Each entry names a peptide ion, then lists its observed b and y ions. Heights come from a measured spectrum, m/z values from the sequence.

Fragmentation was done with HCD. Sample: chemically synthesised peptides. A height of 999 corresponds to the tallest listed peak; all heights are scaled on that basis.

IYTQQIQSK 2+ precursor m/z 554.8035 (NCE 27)
147.1128:20 "y1"|234.1448:100 "y2"|277.1547:290 "b2"|362.2034:90 "y3"|366.2060:20 "y6 2+"|378.2024:50 "b3"
416.7298:120 "y7 2+"|475.2875:110 "y4"|498.2614:100 "y8 2+"|506.2609:10 "b4"|603.3461:160 "y5"|634.3195:30 "b5"
731.4046:170 "y6"|747.4036:20 "b6"|832.4523:999 "y7"|995.5156:230 "y8"

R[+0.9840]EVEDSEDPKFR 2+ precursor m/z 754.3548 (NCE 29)
175.1190:90 "y1"|287.1350:130 "b2"|322.1874:100 "y2"|386.2034:80 "b3"|497.2354:60 "y8 2+"|515.2460:20 "b4"
547.3351:999 "y4"|561.7567:170 "y9 2+"|611.2910:390 "y10 2+"|662.3621:100 "y5"|667.2990:20 "b11 2+"|675.8123:290 "y11 2+"
791.4046:60 "y6"|878.4366:300 "y7"|993.4636:380 "y8"|1122.5062:519 "y9"|1221.5746:300 "y10"|1350.6172:90 "y11"

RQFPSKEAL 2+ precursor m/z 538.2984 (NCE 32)
132.1019:239 "y1"|203.1390:260 "y2"|285.1670:135 "b2"|372.7112:94 "b6 2+"|432.2354:677 "b3"|437.2325:916 "b7 2+"
460.2766:104 "y4"|472.7511:999 "b8 2+"|529.2881:208 "b4"|616.3202:833 "b5"|644.3614:73 "y6"|744.4152:697 "b6"
873.4577:343 "b7"

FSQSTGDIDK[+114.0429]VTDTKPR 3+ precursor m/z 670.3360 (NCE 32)
175.1190:60 "y1"|235.1077:589 "b2"|272.1717:380 "y2"|359.1981:90 "y6 2+"|363.1663:50 "b3"|400.2667:70 "y3"
408.7323:30 "y7 2+"|450.1983:30 "b4"|501.3144:609 "y4"|529.8013:160 "y8 2+"|587.3148:160 "y9 2+"|616.3413:280 "y5"
643.8568:180 "y10 2+"|701.3702:110 "y11 2+"|717.3890:999 "y6"|729.8810:390 "y12 2+"|780.4048:400 "y13 2+"|816.4574:490 "y7"
823.9208:679 "y14 2+"|887.9501:50 "y15 2+"|931.4661:210 "y16 2+"|1058.5953:190 "y8"|1173.6222:290 "y9"|1286.7063:70 "y10"
1458.7546:50 "y12"